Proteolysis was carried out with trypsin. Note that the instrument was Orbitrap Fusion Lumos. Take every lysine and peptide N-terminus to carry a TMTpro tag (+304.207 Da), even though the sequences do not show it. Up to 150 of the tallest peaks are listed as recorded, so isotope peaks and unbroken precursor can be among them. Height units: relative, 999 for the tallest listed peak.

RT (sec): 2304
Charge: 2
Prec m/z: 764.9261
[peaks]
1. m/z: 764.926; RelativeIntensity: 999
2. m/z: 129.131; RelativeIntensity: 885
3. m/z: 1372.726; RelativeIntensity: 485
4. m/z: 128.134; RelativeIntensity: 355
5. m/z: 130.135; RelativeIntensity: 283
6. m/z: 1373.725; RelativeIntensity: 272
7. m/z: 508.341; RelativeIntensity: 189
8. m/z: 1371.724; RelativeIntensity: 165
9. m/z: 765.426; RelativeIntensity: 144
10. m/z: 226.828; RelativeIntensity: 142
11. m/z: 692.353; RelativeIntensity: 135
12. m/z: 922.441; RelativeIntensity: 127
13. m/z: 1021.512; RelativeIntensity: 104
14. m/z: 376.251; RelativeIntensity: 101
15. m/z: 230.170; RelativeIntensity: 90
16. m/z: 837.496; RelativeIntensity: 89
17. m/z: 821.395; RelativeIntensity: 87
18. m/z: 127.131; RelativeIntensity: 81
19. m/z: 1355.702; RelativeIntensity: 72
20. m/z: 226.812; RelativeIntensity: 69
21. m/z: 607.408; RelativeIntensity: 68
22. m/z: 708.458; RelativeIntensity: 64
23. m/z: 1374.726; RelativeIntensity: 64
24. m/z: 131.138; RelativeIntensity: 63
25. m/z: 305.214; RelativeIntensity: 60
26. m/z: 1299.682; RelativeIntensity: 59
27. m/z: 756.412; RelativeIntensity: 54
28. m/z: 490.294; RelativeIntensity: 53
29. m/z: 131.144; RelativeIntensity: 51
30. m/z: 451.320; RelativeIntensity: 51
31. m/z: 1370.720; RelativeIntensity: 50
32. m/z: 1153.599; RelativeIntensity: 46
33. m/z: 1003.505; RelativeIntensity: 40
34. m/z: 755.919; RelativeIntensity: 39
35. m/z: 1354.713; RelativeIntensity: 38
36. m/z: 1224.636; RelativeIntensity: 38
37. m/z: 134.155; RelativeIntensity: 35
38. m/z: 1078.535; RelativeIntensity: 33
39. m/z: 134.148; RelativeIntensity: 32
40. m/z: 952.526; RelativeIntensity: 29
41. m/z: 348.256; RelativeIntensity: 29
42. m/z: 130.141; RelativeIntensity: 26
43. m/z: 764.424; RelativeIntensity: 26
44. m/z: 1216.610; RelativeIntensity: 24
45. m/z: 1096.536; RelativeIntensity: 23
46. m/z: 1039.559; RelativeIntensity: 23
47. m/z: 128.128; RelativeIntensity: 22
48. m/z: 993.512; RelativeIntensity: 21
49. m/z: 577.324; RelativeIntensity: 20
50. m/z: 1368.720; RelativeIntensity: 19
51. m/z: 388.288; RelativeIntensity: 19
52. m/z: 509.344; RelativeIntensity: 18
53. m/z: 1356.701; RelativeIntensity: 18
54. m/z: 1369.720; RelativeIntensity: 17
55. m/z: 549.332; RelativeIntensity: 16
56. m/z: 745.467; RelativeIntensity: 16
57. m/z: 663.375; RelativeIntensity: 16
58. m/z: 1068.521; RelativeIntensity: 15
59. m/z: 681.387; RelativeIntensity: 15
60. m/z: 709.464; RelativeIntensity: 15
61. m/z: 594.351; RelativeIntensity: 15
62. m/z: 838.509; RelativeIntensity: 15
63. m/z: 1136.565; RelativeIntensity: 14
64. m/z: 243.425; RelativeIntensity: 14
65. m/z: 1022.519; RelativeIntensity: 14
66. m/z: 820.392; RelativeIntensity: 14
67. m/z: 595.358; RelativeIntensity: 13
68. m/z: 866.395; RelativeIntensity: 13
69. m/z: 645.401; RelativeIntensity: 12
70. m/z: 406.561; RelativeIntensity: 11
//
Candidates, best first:
#1 ANSDETVGK, 0.99
PTMs: only the fixed ones
Precursor mass error: -0.9 ppm
Measured neutral mass: 1527.838 Da
Peptide ends: one end was not made by the enzyme
Order not fixed by the main ion series: none
Explained peaks: 764.926 = prec^2; 129.131 = reporter ion; 128.134 = reporter ion; 130.135 = reporter ion; 508.341 = y2; 765.426 = prec^2 iso1; 692.353 = b4; 922.441 = b6; 1021.512 = b7; 376.251 = b1; 837.496 = y5; 821.395 = b5; 127.131 = reporter ion; 607.408 = y3; 708.458 = y4; 131.138 = reporter ion; 305.214 = tag ion; 756.412 = prec-NH3^2; 490.294 = b2; 131.144 = reporter ion; 451.320 = y1; 1153.599 = y8; 1003.505 = b7-H2O; 755.919 = prec-H2O^2; 134.155 = reporter ion; 1078.535 = b8; 134.148 = reporter ion; 952.526 = y6; 348.256 = a1; 130.141 = reporter ion; 1039.559 = y7; 128.128 = reporter ion; 993.512 = a7; 577.324 = b3; 509.344 = y2 iso1; 549.332 = a3; 709.464 = y4 iso1; 1136.565 = y8-NH3; 1022.519 = b7 iso1